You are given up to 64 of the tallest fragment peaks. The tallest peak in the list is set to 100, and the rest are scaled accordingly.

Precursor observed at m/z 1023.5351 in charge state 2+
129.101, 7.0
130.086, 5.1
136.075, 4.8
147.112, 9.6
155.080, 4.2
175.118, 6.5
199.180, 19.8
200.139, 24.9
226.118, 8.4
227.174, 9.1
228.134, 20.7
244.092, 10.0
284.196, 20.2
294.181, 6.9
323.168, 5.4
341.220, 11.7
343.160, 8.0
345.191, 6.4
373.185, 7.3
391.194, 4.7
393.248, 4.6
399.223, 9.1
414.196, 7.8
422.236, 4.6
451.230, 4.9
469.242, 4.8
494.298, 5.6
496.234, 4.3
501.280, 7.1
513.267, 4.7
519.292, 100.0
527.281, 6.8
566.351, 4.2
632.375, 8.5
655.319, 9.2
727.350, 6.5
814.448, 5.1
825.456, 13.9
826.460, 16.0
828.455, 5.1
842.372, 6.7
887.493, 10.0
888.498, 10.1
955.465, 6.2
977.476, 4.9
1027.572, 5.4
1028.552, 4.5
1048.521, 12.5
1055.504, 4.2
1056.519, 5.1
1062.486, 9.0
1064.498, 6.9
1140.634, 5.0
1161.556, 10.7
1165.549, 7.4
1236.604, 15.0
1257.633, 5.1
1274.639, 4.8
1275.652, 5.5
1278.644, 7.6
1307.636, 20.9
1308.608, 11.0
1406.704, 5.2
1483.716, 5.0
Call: IIGLDQVAGMS[+27.9949]ETALPGAFK
Match confidence: 45%
Competing matches: IIGLDQVAGMSET[+27.9949]ALPGAFK - 40%
The doubt is over which residue is modified.
Species: Mus musculus
Observed mass: 2045.056 Da
What each peak is (top candidate): y1-H2O at 129.101, y1-NH3 at 130.086, y1 at 147.112, internal PG at 155.080, a2 at 199.180, internal QV-CO at 200.139, internal PGA at 226.118, b2 at 227.174, internal QV at 228.134, internal DQ at 244.092, b3 at 284.196, y2 at 294.181, internal DQV at 343.160, internal PGAF at 373.185, internal IGLD at 399.223, internal GLDQ at 414.196, y4 at 422.236, b5-H2O at 494.298, y5 at 519.292, y6 at 632.375, y10 at 1048.521, y11-H2O at 1161.556, y12 at 1236.604, y13 at 1307.636, y14 at 1406.704

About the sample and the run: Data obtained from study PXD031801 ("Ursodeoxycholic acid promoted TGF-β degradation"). Biological source: Mus musculus. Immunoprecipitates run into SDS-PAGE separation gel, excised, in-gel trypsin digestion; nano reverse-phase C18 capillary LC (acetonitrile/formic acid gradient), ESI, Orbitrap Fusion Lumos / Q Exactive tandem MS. The protease here was trypsin. The measurements used Orbitrap Fusion Lumos as the mass spectrometer and HCD for fragmentation.